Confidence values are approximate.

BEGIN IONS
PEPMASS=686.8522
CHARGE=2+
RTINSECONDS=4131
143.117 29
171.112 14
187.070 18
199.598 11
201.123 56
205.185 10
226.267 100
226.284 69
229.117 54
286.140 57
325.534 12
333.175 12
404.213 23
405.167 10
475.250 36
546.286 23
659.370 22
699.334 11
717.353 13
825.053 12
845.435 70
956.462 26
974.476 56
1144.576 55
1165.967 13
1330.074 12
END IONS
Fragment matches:
333.18  y3 +GEK
404.21  y4 +A
475.25  y5 +A
546.29  y6 +A
659.37  y7 +L
845.44  y9 +GE
974.48  y10 +E
1144.58  y12 +GL
229.12  b2 +VE
286.14  b3 +G
956.46  y10-H2O
201.12  a2
143.12  internal-GL-CO
171.11  internal-GL
187.07  internal-EG
Peptide: VEGLEGELAAAGEK
Confidence: 0.99
Modifications: none
Chemical formula: C58H97N15O23
Error: +1.2 ppm
Matched intensity: 67%
Protein match: GCF C-terminal domain-containing protein (CHLRE_06g269350v5, A0A2K3DN72)

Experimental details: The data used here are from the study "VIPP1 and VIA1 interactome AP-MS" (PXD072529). Species listed for the study: Synechocystis sp. PCC 6803 and Chlamydomonas reinhardtii. Experimental condition: extract: co-immunoprecipitation eluate, in-gel trypsin digest. Digestion was done with trypsin. Fragmentation by HCD.